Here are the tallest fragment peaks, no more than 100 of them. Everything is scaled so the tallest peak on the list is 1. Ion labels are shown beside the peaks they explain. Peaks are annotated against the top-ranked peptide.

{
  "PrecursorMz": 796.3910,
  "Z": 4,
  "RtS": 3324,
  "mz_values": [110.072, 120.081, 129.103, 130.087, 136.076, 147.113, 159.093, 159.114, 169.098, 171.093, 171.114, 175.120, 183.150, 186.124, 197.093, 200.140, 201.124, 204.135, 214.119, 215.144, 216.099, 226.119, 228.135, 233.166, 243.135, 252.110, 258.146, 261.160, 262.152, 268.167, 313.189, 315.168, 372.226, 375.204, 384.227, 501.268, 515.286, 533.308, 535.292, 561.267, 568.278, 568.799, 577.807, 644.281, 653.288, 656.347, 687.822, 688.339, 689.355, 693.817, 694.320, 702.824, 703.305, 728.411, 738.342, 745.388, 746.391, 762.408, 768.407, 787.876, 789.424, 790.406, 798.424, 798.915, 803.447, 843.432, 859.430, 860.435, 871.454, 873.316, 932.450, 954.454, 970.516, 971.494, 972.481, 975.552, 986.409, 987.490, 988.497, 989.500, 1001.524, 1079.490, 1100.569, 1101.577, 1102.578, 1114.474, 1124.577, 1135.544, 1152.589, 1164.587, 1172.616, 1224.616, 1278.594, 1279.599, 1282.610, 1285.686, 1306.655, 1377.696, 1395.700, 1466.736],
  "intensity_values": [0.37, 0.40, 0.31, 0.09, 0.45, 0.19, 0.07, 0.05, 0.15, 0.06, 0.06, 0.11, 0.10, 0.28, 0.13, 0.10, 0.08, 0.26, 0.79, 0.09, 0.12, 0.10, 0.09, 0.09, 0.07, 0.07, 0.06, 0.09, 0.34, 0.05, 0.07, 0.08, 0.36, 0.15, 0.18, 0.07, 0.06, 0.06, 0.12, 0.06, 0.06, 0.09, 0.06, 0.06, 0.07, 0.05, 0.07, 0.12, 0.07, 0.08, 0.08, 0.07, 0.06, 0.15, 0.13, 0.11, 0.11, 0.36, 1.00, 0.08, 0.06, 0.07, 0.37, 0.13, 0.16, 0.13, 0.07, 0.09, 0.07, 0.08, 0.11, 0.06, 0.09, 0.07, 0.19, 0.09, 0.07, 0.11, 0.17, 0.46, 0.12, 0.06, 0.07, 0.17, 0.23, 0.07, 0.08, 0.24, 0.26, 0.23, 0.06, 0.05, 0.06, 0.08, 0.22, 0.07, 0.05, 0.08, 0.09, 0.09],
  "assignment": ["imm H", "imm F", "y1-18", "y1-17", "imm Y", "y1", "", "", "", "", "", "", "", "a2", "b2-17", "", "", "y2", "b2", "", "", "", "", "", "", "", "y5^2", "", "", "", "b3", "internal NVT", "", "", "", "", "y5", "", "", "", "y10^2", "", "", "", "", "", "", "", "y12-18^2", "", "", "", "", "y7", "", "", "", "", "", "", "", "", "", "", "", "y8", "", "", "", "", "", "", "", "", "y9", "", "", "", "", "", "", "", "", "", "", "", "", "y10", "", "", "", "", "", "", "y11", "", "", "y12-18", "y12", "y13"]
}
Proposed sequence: VNVTNVDGHFFHYSVALFYEDGRPVDGK
How sure: 0.90
Modifications: none; Chemical formula: C146H208N38O43; Calculated mass: 3181.5257 Da; Precursor error: +2.9 ppm; Explained intensity: 34%; Neutral mass: 3181.535 Da; Residues whose order the peaks leave open: V1-N2, T4-V15, G22-R23, P24-D26

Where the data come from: enzyme=trypsin. Peptide fragmentation: HCD.